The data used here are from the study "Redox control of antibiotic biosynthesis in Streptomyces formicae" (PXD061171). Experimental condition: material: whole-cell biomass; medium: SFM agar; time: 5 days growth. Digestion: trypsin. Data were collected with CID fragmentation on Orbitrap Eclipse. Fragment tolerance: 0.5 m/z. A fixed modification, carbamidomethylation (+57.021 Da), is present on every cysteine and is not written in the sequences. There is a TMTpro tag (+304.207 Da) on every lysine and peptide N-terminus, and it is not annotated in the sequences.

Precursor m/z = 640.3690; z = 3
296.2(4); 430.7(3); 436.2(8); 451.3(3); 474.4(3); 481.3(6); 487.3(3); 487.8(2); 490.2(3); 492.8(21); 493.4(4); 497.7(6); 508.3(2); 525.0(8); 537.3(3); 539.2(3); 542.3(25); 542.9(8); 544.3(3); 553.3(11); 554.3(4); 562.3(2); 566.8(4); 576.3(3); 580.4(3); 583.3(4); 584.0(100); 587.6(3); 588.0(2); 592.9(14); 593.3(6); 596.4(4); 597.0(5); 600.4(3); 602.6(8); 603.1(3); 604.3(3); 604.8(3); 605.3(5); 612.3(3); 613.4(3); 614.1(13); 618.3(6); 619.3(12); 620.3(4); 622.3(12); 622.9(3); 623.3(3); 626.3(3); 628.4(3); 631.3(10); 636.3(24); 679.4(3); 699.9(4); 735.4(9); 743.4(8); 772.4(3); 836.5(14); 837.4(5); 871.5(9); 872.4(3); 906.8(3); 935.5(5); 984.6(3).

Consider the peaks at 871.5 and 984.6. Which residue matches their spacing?
The spacing of 113.1 matches leucine or isoleucine (L/I), whose residue mass is 113.1.

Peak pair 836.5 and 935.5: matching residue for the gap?
A difference of 99.0 is observed; it matches valine (V), residue mass 99.1.

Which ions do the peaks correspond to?
y5 = 539.2, y6 = 636.3, y7 = 735.4, y8 = 836.5, y9 = 935.5, b3 = 604.3, b5 = 772.4, b6 = 871.5, b6++ = 436.2, b7 = 984.6, b7++ = 492.8, b8++ = 542.3, b9++ = 592.9, y6-H2O = 618.3, y6-NH3 = 619.3, b9-H2O++ = 584.0, y6-NH3 isotope = 620.3, y8 isotope = 837.4, b6 isotope = 872.4

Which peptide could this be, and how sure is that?
LGEPAVIVTVPGSGYR 99%

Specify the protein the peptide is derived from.
Transcriptional regulatory protein CutR (KY5_5991, A0A291QH18), residues 201 to 216.

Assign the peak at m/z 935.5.
mz=935.5; ion=y9; description=the last 9 residues (VTVPGSGYR), charge 1+